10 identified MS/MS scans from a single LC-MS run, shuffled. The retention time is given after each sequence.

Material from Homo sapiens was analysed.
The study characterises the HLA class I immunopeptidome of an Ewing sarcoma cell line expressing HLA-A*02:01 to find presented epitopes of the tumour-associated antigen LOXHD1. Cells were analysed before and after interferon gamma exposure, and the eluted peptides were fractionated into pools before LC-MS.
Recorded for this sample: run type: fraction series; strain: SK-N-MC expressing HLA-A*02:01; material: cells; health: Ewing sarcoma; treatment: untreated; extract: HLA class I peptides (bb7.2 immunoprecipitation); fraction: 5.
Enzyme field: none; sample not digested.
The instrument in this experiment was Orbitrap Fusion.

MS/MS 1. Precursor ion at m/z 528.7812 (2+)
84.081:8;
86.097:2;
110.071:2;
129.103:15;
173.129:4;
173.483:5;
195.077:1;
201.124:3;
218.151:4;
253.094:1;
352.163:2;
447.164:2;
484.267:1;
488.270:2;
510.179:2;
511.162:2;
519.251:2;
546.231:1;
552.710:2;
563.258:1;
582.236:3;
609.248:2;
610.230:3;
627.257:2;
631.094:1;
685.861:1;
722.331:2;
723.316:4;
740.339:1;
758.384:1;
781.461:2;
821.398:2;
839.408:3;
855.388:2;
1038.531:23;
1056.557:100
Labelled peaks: 84.081: imm(K-NH3) | 86.097: imm(L/I) | 110.071: imm(H) | 201.124: y2-NH3 | 218.151: y2 | 510.179: b4-H2O | 511.162: b4-NH3 | 563.258: b5-CH4SO | 609.248: b5-H2O | 610.230: b5-NH3 | 627.257: b5 | 722.331: b6-H2O | 723.316: b6-NH3 | 740.339: b6 | 781.461: y7 | 821.398: b7-H2O | 839.408: b7 | 1056.557: precursor
Call: QM(ox)HDVLVKA (0.99)
Retention time: 26.6 min

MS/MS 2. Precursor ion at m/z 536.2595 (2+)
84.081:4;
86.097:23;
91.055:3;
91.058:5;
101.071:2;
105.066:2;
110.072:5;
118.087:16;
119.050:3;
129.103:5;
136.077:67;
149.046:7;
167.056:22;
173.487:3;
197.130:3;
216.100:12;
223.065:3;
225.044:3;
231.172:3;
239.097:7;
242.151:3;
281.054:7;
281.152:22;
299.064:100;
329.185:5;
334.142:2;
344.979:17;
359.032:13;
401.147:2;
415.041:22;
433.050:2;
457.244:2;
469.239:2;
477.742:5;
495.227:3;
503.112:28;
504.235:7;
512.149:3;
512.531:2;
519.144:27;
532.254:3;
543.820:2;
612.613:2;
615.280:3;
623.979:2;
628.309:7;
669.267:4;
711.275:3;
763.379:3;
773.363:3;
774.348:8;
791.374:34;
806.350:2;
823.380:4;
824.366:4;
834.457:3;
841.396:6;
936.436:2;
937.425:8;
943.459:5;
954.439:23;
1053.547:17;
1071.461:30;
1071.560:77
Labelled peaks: 86.097: imm(L/I) | 101.071: imm(Q) | 118.087: y1 | 136.077: imm(Y) | 216.100: b2 | 281.152: y2 | 329.185: b3 | 457.244: b4 | 615.280: y5 | 628.309: b6 | 763.379: a7 | 773.363: b7-H2O | 774.348: b7-NH3 | 791.374: b7 | 936.436: b8-H2O | 954.439: b8
Call: SQIQNGYYV (0.99)
Retention time: 56.7 min

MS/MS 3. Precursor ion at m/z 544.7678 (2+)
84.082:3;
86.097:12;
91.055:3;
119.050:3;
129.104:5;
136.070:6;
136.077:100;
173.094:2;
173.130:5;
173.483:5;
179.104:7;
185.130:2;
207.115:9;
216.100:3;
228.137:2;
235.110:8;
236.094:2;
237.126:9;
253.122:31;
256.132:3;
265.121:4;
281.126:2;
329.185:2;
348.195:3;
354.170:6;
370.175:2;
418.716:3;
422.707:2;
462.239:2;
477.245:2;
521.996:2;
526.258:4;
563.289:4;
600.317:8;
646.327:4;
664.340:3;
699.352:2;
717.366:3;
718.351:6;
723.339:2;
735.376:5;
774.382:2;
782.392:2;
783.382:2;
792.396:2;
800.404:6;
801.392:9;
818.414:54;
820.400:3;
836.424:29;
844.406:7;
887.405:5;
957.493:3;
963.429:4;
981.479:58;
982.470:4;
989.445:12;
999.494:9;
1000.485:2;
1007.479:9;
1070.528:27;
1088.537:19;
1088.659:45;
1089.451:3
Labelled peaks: 86.097: imm(L/I) | 136.077: imm(Y) | 173.094: internal TA | 185.130: internal AL | 207.115: a2 | 216.100: internal NT | 228.137: internal LN | 235.110: b2 | 237.126: internal TY-CO | 253.122: y2 | 265.121: internal TY | 329.185: internal LNT | 348.195: b3 | 354.170: y3 | 462.239: b4 | 526.258: y5 | 563.289: b5 | 646.327: b6-H2O | 664.340: b6 | 717.366: b7-H2O | 718.351: b7-NH3 | 723.339: y7-H2O | 735.376: b7 | 818.414: b8-H2O | 836.424: b8 | 981.479: b9-H2O | 982.470: b9-NH3 | 999.494: b9 | 1088.537: precursor
Call: YALNTTATYA (0.99)
Retention time: 58.1 min

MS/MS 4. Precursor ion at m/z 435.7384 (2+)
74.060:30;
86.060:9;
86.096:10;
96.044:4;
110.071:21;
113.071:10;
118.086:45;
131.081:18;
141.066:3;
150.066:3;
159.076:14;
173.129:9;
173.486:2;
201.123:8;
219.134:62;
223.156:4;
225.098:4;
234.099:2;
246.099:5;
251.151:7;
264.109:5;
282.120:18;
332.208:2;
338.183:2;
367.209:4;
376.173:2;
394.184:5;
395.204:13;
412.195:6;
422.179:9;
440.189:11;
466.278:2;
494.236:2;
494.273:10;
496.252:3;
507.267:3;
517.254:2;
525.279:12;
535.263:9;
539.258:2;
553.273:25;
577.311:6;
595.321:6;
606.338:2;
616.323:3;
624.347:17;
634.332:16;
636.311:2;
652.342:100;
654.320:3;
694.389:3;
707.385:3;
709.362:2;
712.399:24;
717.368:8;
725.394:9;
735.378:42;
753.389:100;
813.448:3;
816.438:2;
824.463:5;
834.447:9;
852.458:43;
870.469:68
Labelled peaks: 74.060: imm(T) | 86.096: imm(L/I) | 110.071: imm(H) | 118.086: y1 | 131.081: a2 | 141.066: b2-H2O | 159.076: b2 | 201.123: y2-H2O | 219.134: y2 | 223.156: internal HL-CO | 225.098: internal SH | 251.151: internal HL | 264.109: internal GSH-H2O | 282.120: internal GSH | 338.183: internal SHL | 395.204: internal GSHL | 412.195: a5 | 422.179: b5-H2O | 440.189: b5 | 525.279: a6 | 535.263: b6-H2O | 553.273: b6 | 624.347: a7 | 634.332: b7-H2O | 652.342: b7 | 694.389: y7-H2O | 712.399: y7 | 725.394: a8 | 735.378: b8-H2O | 753.389: b8 | 813.448: y8 | 870.469: precursor
Call: GTGSHLVTV (0.99)
Retention time: 38.3 min

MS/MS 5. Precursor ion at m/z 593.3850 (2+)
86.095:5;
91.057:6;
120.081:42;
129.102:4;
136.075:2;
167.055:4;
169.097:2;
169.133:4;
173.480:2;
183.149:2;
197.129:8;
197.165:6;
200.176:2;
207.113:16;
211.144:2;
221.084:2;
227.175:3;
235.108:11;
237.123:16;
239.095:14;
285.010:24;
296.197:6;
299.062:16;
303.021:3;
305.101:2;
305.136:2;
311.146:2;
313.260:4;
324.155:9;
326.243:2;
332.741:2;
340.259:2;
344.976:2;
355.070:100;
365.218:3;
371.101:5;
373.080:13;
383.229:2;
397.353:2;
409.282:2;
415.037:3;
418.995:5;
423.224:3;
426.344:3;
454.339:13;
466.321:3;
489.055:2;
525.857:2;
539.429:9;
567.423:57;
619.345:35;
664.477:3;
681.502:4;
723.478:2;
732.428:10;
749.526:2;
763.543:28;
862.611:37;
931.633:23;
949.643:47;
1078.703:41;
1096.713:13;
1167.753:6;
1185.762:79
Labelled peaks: 86.095: imm(L/I) | 120.081: imm(F) | 169.133: internal PV-CO | 197.129: internal PV | 200.176: a2 | 207.113: internal SF-CO | 211.144: b2-NH3 | 227.175: internal LL | 235.108: internal SF | 237.123: y2 | 296.197: internal PVV | 313.260: a3 | 324.155: y3 | 326.243: internal VLL | 332.741: b6++ | 340.259: internal LLL | 383.229: internal PVVS | 409.282: internal LPVV | 423.224: y4 | 426.344: a4 | 454.339: b4 | 466.321: b9-H2O++ | 539.429: a5 | 567.423: b5 | 619.345: y6 | 664.477: b6 | 732.428: y7 | 763.543: b7 | 862.611: b8 | 931.633: b9-H2O | 949.643: b9 | 1078.703: b10-H2O | 1096.713: b10 | 1185.762: precursor
Call: KVLLLPVVSFA (0.99)
Retention time: 97.8 min

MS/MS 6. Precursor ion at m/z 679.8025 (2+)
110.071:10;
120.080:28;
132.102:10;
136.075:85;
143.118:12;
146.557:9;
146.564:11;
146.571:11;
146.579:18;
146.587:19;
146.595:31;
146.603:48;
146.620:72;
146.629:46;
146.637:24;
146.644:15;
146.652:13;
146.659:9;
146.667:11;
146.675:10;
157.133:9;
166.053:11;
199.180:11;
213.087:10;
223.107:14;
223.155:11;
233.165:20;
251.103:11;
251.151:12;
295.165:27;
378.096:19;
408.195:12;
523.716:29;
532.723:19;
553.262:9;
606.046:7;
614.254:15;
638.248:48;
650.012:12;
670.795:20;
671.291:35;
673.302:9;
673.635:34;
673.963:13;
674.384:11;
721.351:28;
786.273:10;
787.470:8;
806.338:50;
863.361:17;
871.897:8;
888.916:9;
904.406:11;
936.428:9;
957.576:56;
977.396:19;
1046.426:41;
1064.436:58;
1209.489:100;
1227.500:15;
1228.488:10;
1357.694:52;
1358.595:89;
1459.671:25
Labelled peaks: 120.080: imm(F) | 132.102: y1 | 136.075: imm(Y) | 213.087: internal DP | 223.107: internal SY-CO | 233.165: a2 | 251.103: internal SY | 295.165: y2 | 378.096: internal M(ox)DD | 408.195: b3 | 553.262: y5 | 638.248: b5 | 670.795: precursor-H2O++ | 671.291: precursor-NH3++ | 721.351: y7 | 806.338: b7 | 863.361: b8 | 977.396: b9 | 1046.426: b10-H2O | 1064.436: b10 | 1209.489: b11-H2O | 1227.500: b11 | 1358.595: precursor
Call: FIM(ox)DDPAGNSYL (0.99)
Retention time: 76.2 min

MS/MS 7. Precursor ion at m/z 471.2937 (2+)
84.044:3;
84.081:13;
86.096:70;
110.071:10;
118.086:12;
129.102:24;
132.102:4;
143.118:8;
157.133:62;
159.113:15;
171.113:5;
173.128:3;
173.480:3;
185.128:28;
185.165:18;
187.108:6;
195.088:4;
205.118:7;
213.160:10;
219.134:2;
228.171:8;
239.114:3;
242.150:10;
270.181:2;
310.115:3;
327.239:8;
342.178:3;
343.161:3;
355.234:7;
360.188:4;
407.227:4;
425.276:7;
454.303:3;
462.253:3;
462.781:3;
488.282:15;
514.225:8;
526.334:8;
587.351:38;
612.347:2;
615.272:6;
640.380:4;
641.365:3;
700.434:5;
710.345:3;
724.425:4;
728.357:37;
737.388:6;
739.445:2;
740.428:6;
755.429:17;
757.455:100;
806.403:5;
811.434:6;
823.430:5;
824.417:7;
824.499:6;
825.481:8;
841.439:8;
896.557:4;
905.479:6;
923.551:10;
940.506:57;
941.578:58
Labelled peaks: 84.044: imm(Q-NH3) | 84.081: imm(K-NH3) | 86.096: imm(L/I) | 118.086: y1 | 143.118: internal IG-CO | 157.133: a2 | 171.113: internal IG | 185.128: b2 | 185.165: internal IV-CO | 213.160: internal IV | 228.171: internal VK | 242.150: b3 | 270.181: internal GIV | 327.239: a4 | 342.178: y3-H2O | 343.161: y3-NH3 | 355.234: b4 | 360.188: y3 | 454.303: b5 | 462.781: precursor-NH3++ | 488.282: y4 | 587.351: y5 | 700.434: y6 | 740.428: y7-NH3 | 757.455: y7 | 824.499: b8 | 941.578: precursor
Call: AIGIVKQNV (0.99)
Retention time: 41.9 min

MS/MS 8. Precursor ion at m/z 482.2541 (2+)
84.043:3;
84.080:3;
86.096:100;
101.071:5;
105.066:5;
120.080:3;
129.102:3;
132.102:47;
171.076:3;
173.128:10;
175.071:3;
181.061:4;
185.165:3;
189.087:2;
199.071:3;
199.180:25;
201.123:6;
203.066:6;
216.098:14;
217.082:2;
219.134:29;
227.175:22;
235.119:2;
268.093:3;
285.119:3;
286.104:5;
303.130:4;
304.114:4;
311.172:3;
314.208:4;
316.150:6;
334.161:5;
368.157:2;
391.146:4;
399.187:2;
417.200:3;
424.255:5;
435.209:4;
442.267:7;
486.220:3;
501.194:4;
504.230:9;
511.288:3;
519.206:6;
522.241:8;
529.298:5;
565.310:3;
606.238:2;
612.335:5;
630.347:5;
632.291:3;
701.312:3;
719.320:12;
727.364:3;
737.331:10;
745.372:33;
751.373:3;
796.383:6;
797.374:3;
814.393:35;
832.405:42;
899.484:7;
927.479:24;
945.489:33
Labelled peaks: 84.043: imm(Q-NH3) | 86.096: imm(L/I) | 101.071: imm(Q) | 132.102: y1 | 171.076: internal ST-H2O | 175.071: internal DS-CO | 189.087: internal ST | 199.071: internal TD-H2O | 199.180: a2 | 201.123: y2-H2O | 203.066: internal DS | 216.098: internal SQ | 217.082: internal TD | 219.134: y2 | 227.175: b2 | 285.119: internal SQS-H2O | 286.104: internal STD-H2O | 303.130: internal SQS | 304.114: internal STD | 314.208: b3 | 316.150: y3-H2O | 334.161: y3 | 391.146: internal STDS | 417.200: y4-H2O | 424.255: b4-H2O | 435.209: y4 | 442.267: b4 | 504.230: y5-H2O | 511.288: b5-H2O | 522.241: y5 | 529.298: b5 | 612.335: b6-H2O | 630.347: b6 | 632.291: y6-H2O | 719.320: y7-H2O | 727.364: b7-H2O | 737.331: y7 | 745.372: b7 | 814.393: b8-H2O | 832.405: b8
Call: ILSQSTDSL (0.99)
Retention time: 54.5 min

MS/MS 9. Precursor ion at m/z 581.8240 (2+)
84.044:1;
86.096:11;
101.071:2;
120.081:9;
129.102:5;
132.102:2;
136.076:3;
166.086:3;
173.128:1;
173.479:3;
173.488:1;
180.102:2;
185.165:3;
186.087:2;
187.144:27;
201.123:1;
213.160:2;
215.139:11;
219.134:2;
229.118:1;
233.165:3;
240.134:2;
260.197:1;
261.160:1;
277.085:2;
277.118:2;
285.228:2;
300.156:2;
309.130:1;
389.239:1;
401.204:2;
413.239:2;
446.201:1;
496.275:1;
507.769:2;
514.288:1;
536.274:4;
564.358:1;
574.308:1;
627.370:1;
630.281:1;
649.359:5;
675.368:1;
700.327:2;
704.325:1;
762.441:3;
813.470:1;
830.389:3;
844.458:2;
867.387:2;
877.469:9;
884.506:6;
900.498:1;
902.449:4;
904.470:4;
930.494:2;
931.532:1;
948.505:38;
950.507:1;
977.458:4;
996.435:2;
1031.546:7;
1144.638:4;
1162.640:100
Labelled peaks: 84.044: imm(E-H2O) | 86.096: imm(L/I) | 132.102: y1 | 187.144: a2 | 215.139: b2 | 260.197: y2 | 300.156: internal LAD | 389.239: y3 | 401.204: b4 | 413.239: internal LADI | 496.275: b5-H2O | 514.288: b5 | 536.274: y4 | 627.370: b6 | 649.359: y5 | 762.441: y6 | 813.470: y7-CH4SO | 877.469: y7 | 884.506: y8-CH4SO | 930.494: y8-H2O | 948.505: y8 | 1031.546: b9 | 1162.640: precursor
Call: TLADIIM(ox)EKL (0.99)
Retention time: 85.2 min

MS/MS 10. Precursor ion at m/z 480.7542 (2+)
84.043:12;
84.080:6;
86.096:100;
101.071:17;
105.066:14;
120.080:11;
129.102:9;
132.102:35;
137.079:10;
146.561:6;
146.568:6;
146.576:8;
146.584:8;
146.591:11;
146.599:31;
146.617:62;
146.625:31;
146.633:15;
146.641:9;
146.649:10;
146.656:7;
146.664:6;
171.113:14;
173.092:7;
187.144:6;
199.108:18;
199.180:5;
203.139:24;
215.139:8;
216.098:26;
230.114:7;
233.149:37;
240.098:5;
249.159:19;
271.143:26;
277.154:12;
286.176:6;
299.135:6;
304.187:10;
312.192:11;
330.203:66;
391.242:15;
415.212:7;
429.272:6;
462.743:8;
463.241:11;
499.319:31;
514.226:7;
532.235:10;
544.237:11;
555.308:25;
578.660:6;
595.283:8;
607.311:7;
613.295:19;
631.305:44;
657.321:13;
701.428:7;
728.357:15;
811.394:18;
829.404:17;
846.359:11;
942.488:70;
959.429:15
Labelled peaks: 84.043: imm(Q-NH3) | 86.096: imm(L/I) | 101.071: imm(Q) | 132.102: y1 | 215.139: y2-H2O | 216.098: b2 | 233.149: y2 | 312.192: y3-H2O | 330.203: y3 | 429.272: y4 | 514.226: b5-H2O | 532.235: b5 | 613.295: b6-H2O | 631.305: b6 | 728.357: b7 | 811.394: b8-H2O | 829.404: b8
Call: SQSTQVPTI (0.99)
Retention time: 54.8 min